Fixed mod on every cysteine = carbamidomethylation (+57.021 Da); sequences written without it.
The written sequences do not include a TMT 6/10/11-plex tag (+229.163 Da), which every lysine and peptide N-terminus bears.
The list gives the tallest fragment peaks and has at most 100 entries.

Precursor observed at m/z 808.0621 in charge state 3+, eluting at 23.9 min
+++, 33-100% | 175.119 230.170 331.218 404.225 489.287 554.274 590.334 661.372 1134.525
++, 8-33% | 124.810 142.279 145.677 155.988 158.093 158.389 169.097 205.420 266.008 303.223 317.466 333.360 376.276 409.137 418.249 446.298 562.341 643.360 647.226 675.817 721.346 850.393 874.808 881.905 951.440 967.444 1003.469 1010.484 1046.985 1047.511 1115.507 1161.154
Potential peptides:
- TSATAPAGGEQDRTESTETGAR	high
PTMs: only the fixed ones | Molecular formula: C93[13C]4H161N30[15N]O41 | Calculated mass: 2421.1571 Da | Precursor error: +3.0 ppm | Explained intensity: 64% | Bond coverage: 12 of 21 | Species: Mus musculus | Precursor neutral mass: 2421.164 Da | Stretches of unproven order: P6-E10, Q11-D12, S16-E18, T19-A21
Interpreted peaks:
158.093 → y1-NH3
169.097 → internal AP
175.119 → y1
230.170 → whole tag
303.223 → a1
331.218 → b1
404.225 → y4
418.249 → b2
489.287 → b3
554.274 → y10 2+
562.341 → a4
590.334 → b4
643.360 → b5-H2O
661.372 → b5
675.817 → y12 2+
721.346 → y7
850.393 → y8
951.440 → y9
967.444 → y19 2+

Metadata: The material is from Mus musculus. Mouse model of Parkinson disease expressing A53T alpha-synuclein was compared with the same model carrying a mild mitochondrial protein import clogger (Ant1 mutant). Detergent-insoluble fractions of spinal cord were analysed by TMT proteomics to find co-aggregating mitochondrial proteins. The sample: material: spinal cord, Triton X-100 insoluble fraction; extract: 0.5% Triton X-100 insoluble fraction. Cleavage enzyme: trypsin. Instrument of acquisition: Orbitrap Fusion Lumos.